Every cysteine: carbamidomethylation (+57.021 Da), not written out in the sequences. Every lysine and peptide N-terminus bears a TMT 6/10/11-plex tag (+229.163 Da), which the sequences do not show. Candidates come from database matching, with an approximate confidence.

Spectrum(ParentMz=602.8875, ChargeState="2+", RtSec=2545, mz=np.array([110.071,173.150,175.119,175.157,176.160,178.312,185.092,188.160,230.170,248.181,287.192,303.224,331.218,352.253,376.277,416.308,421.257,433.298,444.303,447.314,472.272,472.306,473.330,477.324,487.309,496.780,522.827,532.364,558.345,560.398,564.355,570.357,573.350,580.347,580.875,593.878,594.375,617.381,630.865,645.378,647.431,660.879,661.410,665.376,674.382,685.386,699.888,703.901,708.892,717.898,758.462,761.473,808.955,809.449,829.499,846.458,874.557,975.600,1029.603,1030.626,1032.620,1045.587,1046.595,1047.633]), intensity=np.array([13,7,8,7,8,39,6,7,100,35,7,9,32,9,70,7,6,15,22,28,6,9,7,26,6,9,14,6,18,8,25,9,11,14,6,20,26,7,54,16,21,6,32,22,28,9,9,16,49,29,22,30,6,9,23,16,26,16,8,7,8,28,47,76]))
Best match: TINSLAK
P(correct): 45%
Alternatives: TLNSLAK, probability 45%
I/L variants: identical fragment masses.
Neutral mass: 1203.760 Da
Peaks accounted for for the leading candidate: tag ion 230.17; y1 376.28; b1 331.22; y5 761.47; y2 447.31; y6 874.56; p-NH3++ 594.38; b6 829.50; b5 758.46; b2 444.30; y4 647.43; p-H2O++ 593.88; b3 558.35; b4 645.38; a1 303.22; y3 560.40; a2 416.31; a4 617.38

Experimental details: The material is from Arabidopsis thaliana. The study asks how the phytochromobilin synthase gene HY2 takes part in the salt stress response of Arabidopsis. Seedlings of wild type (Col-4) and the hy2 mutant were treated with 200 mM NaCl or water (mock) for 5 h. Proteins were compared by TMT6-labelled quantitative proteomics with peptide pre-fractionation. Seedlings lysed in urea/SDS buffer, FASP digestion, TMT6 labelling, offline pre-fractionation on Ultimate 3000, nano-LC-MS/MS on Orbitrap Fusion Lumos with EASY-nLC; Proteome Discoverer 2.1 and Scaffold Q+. Conditions of this sample: strain: Col-4; material: seedlings; genotype: wild type; medium: half-strength Murashige and Skoog, 1% sucrose, agar; fraction: 5. Protease used: trypsin. How were the spectra acquired? On Orbitrap Fusion Lumos, using HCD.